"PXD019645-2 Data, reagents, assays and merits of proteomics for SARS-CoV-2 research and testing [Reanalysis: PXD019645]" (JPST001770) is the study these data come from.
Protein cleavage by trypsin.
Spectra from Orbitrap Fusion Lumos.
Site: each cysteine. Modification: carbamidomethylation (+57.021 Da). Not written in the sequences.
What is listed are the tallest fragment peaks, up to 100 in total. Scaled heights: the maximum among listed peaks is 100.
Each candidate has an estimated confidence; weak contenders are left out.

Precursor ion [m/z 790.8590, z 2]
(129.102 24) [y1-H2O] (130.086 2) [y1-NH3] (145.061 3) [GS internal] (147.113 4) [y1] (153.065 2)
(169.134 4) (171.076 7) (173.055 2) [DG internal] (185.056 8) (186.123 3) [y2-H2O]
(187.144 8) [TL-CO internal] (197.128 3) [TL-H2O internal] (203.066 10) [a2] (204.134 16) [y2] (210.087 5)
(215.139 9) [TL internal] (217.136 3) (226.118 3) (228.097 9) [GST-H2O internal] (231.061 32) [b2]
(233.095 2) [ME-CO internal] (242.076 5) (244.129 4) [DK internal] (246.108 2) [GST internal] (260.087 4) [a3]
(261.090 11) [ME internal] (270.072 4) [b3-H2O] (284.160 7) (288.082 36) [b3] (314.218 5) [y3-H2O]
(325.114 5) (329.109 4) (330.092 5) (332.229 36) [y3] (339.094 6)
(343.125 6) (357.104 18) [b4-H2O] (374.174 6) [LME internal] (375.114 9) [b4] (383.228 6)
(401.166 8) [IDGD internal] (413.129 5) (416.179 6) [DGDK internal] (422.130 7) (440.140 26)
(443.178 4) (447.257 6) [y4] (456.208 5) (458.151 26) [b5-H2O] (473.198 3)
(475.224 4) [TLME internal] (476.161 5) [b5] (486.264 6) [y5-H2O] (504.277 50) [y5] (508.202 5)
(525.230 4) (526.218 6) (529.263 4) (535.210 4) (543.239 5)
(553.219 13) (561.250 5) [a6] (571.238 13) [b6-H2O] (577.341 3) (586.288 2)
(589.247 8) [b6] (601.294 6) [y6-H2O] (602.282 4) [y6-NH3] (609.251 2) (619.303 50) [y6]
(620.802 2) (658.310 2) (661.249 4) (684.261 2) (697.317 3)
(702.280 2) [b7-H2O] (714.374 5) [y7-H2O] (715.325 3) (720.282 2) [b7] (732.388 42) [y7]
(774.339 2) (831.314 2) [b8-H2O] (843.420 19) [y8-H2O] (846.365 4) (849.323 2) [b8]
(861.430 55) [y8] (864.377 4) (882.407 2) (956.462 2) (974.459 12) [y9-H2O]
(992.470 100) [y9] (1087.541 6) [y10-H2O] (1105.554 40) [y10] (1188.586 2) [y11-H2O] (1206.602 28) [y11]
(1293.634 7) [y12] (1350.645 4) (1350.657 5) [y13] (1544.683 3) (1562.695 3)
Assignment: DDGSTLMEIDGDKGK
ID confidence: 0.99
Alternatives: n/a
Mods: none | Formula: C63H105N17O28S | Calculated mass: 1579.7036 Da | Mass error: -0.1 ppm | Matched intensity: 79% | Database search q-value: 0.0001 | Residues the ladder does not order: none